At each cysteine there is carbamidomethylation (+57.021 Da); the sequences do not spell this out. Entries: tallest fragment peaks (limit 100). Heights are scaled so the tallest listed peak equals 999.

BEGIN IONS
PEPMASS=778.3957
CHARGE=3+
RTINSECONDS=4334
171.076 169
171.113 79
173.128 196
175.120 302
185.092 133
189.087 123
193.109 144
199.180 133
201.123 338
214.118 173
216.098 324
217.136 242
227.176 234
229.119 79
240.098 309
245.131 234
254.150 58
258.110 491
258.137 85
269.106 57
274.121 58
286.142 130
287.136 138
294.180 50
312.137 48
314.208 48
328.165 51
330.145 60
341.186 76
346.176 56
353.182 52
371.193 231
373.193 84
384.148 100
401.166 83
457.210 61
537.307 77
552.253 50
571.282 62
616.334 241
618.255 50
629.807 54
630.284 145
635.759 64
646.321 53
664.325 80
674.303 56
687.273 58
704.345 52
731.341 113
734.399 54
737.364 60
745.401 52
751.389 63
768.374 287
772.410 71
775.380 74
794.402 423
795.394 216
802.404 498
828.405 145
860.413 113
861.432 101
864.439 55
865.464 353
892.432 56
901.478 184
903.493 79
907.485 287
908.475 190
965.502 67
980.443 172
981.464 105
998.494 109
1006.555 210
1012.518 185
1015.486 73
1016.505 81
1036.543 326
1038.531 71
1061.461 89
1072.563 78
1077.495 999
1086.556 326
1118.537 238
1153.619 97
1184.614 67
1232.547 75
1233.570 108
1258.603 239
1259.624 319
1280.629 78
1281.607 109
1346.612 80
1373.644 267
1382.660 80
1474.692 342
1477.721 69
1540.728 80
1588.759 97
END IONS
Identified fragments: y5 = 616.334, y6^2 +E = 373.193, y7 +G = 802.404, y8 +V = 901.478, y10 +AN = 1086.556, y12 +GD = 1258.603, y12^2 = 629.807, y13 +D = 1373.644, y14 +T = 1474.692, b2 +ST = 189.087, b16 = 1588.759, y9-NH3 = 998.494, b2-H2O = 171.076, b3-H2O = 258.110, b4-H2O = 371.193, internal-VGE = 286.142, internal-SII = 314.208
Peptide candidates:
* STSIIIMLTDGDANVGESRPEK	90%
Modified residues: none
Chemical formula: C97H165N27O37S
Precursor mass error: +3.1 ppm
Explained intensity: 24%
Observed mass: 2332.165 Da
Likely also present: SGGEAFVLGEASGFVK, 2+, precursor 777.89. Ions: y5 = 537.307, y8 = 794.402, y9 = 907.485, y10 = 1006.555

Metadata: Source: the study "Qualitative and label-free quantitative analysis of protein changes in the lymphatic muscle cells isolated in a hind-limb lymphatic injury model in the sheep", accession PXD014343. Species of origin: Ovis aries. Experimental condition: material: primary lymphatic muscle cells (cultured); medium: DMEM high glucose with 10% fetal bovine serum; pooling: cells pooled from three sheep by leg of origin. The digestion used trypsin. Which instrument? Q Exactive.